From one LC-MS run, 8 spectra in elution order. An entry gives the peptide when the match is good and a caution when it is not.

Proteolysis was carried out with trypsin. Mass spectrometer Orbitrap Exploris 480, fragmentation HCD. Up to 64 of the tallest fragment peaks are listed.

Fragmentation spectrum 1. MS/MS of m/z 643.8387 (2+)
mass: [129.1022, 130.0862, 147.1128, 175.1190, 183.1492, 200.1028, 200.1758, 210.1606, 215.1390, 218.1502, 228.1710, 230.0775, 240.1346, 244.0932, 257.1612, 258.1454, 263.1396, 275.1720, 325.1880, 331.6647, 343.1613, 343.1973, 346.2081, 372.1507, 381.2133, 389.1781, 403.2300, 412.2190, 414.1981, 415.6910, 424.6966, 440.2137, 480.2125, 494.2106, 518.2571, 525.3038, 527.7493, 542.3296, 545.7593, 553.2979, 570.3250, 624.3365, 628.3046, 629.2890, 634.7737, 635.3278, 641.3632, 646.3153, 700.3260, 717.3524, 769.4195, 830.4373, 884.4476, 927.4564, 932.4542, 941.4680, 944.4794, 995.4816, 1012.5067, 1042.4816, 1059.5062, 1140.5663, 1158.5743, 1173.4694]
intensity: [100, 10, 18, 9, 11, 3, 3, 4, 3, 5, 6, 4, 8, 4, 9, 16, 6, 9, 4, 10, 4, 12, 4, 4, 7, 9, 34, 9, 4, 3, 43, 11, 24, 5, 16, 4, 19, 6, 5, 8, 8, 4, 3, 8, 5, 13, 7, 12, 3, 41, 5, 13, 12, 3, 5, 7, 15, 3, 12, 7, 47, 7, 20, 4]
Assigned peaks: 147.1128 y1 +K | 275.1720 y2 +Q | 346.2081 y3 +A | 403.2300 y4 +G | 518.2571 y5 +D | 646.3153 y6 +Q | 717.3524 y7 +A | 830.4373 y8 +L | 944.4794 y9 +N | 1059.5062 y10 +D | 1158.5743 y11 +V | 228.1710 b2 +KV | 343.1973 b3 +D | 570.3250 b5 +NL | 641.3632 b6 +A | 769.4195 b7 +Q | 884.4476 b8 +D | 941.4680 b9 +G | 1012.5067 b10 +A | 1140.5663 b11 +Q | 129.1022 y1-H2O | 130.0862 y1-NH3 | 257.1612 y2-H2O | 258.1454 y2-NH3 | 628.3046 y6-H2O | 629.2890 y6-NH3 | 700.3260 y7-NH3 | 927.4564 y9-NH3 | 1042.4816 y10-NH3 | 210.1606 b2-H2O | 325.1880 b3-H2O | 440.2137 b4-NH3 | 553.2979 b5-NH3 | 624.3365 b6-NH3 | 995.4816 b10-NH3 | 200.1758 a2 | 542.3296 a5 | 635.3278 parent-NH3++ | 200.1028 internal AQ | 230.0775 internal DN | 244.0932 internal QD | 343.1613 internal DNL | 372.1507 internal AQDG | 414.1981 internal DNLA
Rank 1: KVDNLAQDGAQK - 0.99
Error: +0.2 ppm

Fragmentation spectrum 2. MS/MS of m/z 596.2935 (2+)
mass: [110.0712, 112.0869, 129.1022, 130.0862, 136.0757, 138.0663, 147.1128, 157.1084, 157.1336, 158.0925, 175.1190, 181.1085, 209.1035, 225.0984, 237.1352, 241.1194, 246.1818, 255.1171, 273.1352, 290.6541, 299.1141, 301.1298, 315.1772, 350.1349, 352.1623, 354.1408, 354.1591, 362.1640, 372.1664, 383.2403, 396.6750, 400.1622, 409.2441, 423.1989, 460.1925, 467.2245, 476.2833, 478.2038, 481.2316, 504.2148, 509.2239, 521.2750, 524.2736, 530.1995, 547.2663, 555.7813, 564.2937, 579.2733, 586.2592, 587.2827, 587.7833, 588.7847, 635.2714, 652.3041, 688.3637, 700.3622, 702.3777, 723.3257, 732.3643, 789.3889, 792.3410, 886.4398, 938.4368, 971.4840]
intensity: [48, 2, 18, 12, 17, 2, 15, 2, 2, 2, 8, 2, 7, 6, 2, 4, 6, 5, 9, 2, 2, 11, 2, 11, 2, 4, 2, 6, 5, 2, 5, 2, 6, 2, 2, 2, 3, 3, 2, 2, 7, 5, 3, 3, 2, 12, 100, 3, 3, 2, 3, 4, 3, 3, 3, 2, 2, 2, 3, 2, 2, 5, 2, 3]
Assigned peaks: 175.1190 y1 +R | 476.2833 y4 +LST | 702.3777 y6 +PE | 157.1084 y1-H2O | 158.0925 y1-NH3 | 971.4840 y9-CH4SO | 652.3041 b6-CH4SO | 315.1772 a3 | 564.2937 parent-CH4SO++ | 587.2827 parent-H2O++ | 587.7833 parent-NH3++ | 112.0869 imm R-NH3
Rank 1: RGEM[Oxidation]PELSTR - 0.90
Error: +0.9 ppm

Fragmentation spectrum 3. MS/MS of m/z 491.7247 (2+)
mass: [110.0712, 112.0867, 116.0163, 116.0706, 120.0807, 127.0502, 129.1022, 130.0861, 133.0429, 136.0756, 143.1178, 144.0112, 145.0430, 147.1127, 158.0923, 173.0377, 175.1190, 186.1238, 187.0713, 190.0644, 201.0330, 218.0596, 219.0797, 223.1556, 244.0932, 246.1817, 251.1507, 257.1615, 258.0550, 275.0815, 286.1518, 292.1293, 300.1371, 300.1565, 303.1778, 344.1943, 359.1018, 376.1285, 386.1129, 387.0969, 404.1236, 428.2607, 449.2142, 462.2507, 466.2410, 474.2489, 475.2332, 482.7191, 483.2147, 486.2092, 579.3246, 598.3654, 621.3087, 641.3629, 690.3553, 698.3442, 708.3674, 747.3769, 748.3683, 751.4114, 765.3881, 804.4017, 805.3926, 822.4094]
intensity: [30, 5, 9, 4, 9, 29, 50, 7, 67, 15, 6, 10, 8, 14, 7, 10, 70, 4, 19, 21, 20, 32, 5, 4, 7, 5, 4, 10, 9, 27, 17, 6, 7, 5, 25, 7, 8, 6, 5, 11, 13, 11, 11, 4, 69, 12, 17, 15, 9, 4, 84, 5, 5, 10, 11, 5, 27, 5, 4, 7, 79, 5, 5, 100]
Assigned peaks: 175.1190 y1 +R | 303.1778 y2 +Q | 466.2410 y3 +Y | 579.3246 y4 +L | 708.3674 y5 +E | 765.3881 y6 +G | 822.4094 y7 +G | 218.0596 b2 +C[Carbamidomethyl]G | 275.0815 b3 +G | 404.1236 b4 +E | 158.0923 y1-NH3 | 286.1518 y2-NH3 | 449.2142 y3-NH3 | 690.3553 y5-H2O | 747.3769 y6-H2O | 748.3683 y6-NH3 | 804.4017 y7-H2O | 386.1129 b4-H2O | 133.0429 a1 | 190.0644 a2 | 376.1285 a4 | 482.7191 parent-H2O++ | 483.2147 parent-NH3++ | 187.0713 internal GE | 244.0932 internal GGE | 292.1293 internal YQ | 300.1565 internal GEL | 112.0867 imm R-NH3 | 136.0756 imm Y
Rank 1: C[Carbamidomethyl]GGELYQR - 0.99
Error: +1.0 ppm

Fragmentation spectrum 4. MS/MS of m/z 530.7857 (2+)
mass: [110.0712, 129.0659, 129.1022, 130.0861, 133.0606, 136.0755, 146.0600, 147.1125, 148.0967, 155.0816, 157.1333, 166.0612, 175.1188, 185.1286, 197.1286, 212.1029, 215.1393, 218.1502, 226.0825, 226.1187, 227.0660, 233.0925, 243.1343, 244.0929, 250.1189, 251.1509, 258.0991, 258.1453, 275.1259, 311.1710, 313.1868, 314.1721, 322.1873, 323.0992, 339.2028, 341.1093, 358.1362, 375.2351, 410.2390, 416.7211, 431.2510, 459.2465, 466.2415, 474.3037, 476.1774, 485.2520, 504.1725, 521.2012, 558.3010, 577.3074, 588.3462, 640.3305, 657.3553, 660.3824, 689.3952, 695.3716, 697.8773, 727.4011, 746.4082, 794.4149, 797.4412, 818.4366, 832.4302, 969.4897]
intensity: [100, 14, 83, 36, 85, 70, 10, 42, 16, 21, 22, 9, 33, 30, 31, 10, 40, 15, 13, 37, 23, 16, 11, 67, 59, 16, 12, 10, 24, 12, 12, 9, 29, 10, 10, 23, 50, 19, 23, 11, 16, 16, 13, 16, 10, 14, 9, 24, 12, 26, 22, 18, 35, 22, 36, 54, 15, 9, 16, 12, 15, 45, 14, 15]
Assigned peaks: 175.1188 y1 +R | 375.2351 y3 +SL | 474.3037 y4 +V | 588.3462 y5 +N | 689.3952 y6 +T | 818.4366 y7 +E | 243.1343 b2 +EI | 215.1393 a2
Rank 1: EIETNVSLR - 0.90
Error: +0.8 ppm
Protein match: Large ribosomal subunit assembly factor BipA (typA, A0A857DKS0)

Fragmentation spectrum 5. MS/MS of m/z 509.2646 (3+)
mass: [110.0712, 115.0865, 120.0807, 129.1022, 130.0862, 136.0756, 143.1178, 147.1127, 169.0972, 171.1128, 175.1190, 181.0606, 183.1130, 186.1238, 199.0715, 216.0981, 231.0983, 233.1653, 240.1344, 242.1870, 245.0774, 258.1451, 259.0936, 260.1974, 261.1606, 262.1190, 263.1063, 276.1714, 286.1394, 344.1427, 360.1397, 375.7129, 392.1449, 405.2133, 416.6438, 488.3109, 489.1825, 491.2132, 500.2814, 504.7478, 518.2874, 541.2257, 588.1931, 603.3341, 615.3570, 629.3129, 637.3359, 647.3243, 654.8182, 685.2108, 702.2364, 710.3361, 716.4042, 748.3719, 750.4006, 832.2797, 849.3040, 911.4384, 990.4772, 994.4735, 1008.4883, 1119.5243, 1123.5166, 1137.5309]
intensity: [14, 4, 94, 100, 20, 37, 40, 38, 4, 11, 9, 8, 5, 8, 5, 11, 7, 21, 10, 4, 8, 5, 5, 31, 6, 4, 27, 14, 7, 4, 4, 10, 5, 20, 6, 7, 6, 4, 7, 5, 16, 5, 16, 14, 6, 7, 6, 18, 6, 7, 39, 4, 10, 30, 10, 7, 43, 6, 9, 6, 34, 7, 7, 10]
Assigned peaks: 147.1127 y1 +K | 260.1974 y2 +L | 647.3243 y5 +EEE | 748.3719 y6 +T | 911.4384 y7 +Y | 261.1606 b2 +LF | 518.2874 b4 +KE | 615.3570 b5 +P | 1008.4883 b8 +YTE | 504.7478 b8++ | 1137.5309 b9 +E | 129.1022 y1-H2O | 130.0862 y1-NH3 | 242.1870 y2-H2O | 629.3129 y5-H2O | 186.1238 b3-H2O++ | 500.2814 b4-H2O | 990.4772 b8-H2O | 1119.5243 b9-H2O | 233.1653 a2 | 231.0983 internal TE | 240.1344 internal KE-H2O | 258.1451 internal KE | 259.0936 internal EE | 276.1714 internal FK | 360.1397 internal TEE | 405.2133 internal FKE | 489.1825 internal TEEE | 491.2132 internal EPYT | 120.0807 imm F | 136.0756 imm Y
Rank 1: LFKEPYTEEELK - 0.99
Error: +0.5 ppm
Likely interfering peptide: SQGKEDEFDEVLK (3+, m/z 508.58): 216.0981 b2 | 488.3109 y4 | 603.3341 y5 | 750.4006 y6 | 994.4735 y8 | 1123.5166 y9

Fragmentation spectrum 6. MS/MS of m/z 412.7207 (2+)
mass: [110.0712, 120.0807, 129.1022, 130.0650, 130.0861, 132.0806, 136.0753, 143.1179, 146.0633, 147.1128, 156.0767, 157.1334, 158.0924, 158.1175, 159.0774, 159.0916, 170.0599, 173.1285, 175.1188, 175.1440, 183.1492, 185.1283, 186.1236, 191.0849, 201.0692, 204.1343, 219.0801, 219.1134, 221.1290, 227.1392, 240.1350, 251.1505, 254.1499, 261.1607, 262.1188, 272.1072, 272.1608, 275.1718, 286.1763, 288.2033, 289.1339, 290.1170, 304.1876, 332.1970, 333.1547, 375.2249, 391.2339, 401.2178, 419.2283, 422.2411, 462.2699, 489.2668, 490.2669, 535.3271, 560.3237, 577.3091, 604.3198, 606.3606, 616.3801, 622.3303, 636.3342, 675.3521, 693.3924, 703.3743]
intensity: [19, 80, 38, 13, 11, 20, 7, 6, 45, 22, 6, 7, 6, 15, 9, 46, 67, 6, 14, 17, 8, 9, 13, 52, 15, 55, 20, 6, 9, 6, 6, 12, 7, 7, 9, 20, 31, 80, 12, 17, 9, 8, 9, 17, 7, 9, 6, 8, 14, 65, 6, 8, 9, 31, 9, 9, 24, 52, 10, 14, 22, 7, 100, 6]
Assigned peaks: 147.1128 y1 +K | 204.1343 y2 +G | 275.1718 y3 +A | 422.2411 y4 +F | 535.3271 y5 +I | 606.3606 y6 +A | 693.3924 y7 +S | 219.0801 b2 +MS | 290.1170 b3 +A | 129.1022 y1-H2O | 130.0861 y1-NH3 | 186.1236 y2-H2O | 201.0692 b2-H2O | 272.1072 b3-H2O | 191.0849 a2 | 262.1188 a3 | 157.1334 internal AI-CO | 159.0774 internal SA | 185.1283 internal AI | 219.1134 internal FA | 254.1499 internal SAI-H2O | 261.1607 internal IF | 272.1608 internal SAI | 332.1970 internal AIF | 419.2283 internal SAIF | 120.0807 imm F
Rank 1: MSAIFAGK - 0.50; else MSALFAGK - 0.50
I/L variants: identical fragment masses.

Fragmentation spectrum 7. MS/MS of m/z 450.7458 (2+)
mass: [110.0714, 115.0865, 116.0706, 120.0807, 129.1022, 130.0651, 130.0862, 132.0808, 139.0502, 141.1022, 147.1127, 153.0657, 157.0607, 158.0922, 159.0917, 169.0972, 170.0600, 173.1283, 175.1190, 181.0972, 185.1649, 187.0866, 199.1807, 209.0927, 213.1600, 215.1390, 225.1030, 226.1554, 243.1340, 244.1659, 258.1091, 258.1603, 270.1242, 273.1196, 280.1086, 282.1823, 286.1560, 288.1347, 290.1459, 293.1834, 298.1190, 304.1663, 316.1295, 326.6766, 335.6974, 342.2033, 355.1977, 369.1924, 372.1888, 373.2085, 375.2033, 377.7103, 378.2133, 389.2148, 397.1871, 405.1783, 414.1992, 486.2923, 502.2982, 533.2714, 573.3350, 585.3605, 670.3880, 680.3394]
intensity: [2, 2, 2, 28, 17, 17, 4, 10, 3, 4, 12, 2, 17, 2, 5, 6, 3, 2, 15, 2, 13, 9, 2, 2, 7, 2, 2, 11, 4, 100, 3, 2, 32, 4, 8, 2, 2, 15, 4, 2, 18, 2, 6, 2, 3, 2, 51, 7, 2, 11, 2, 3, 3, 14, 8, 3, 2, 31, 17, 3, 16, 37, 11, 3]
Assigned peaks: 147.1127 y1 +K | 244.1659 y2 +P | 373.2085 y3 +E | 486.2923 y4 +I | 585.3605 y5 +V | 293.1834 y5++ | 316.1295 b2 +EW | 129.1022 y1-H2O | 130.0862 y1-NH3 | 226.1554 y2-H2O | 355.1977 y3-H2O | 377.7103 y6-NH3++ | 298.1190 b2-H2O | 397.1871 b3-H2O | 288.1347 a2 | 185.1649 internal VI-CO | 213.1600 internal VI | 215.1390 internal IE-CO | 243.1340 internal IE | 258.1603 internal WV-CO | 286.1560 internal WV | 342.2033 internal VIE | 159.0917 imm W
Rank 1: EWVIEPK - 0.99
Error: +2.0 ppm
Likely interfering peptide: FKQEFPAIVDR (3+, m/z 450.58): 175.1190 y1 | 290.1459 y2 | 389.2148 y3 | 502.2982 y4 | 533.2714 b4 | 573.3350 y5 | 670.3880 y6 | 680.3394 b5

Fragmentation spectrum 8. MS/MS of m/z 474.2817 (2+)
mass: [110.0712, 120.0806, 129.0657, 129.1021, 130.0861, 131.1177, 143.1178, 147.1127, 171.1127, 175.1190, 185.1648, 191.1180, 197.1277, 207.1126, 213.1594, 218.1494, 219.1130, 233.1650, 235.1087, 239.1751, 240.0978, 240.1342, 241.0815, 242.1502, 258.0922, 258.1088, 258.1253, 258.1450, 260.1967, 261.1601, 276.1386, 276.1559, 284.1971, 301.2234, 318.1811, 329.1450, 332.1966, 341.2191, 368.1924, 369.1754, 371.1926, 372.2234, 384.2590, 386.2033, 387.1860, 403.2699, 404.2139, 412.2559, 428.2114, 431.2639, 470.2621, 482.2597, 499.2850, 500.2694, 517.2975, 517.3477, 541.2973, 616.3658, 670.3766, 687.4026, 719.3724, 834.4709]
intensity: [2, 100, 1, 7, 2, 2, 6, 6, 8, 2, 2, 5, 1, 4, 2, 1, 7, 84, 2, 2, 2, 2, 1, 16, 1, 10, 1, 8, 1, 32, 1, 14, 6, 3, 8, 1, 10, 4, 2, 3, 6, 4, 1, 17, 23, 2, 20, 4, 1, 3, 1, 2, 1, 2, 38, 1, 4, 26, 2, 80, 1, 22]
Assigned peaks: 147.1127 y1 +K | 276.1559 y2 +E | 404.2139 y3 +Q | 517.2975 y4 +I | 616.3658 y5 +V | 687.4026 y6 +A | 834.4709 y7 +F | 261.1601 b2 +LF | 332.1966 b3 +A | 431.2639 b4 +V | 129.1021 y1-H2O | 130.0861 y1-NH3 | 258.1450 y2-H2O | 386.2033 y3-H2O | 387.1860 y3-NH3 | 499.2850 y4-H2O | 500.2694 y4-NH3 | 670.3766 y6-NH3 | 233.1650 a2 | 403.2699 a4 | 143.1178 internal AV-CO | 171.1127 internal AV | 185.1648 internal VI-CO | 191.1180 internal FA-CO | 213.1594 internal VI | 219.1130 internal FA | 240.0978 internal QE-H2O | 242.1502 internal IQ | 258.1088 internal QE | 284.1971 internal AVI | 318.1811 internal FAV | 341.2191 internal VIQ | 371.1926 internal IQE | 412.2559 internal AVIQ | 470.2621 internal VIQE | 120.0806 imm F
Rank 1: LFAVIQEK - 0.99
Error: +0.1 ppm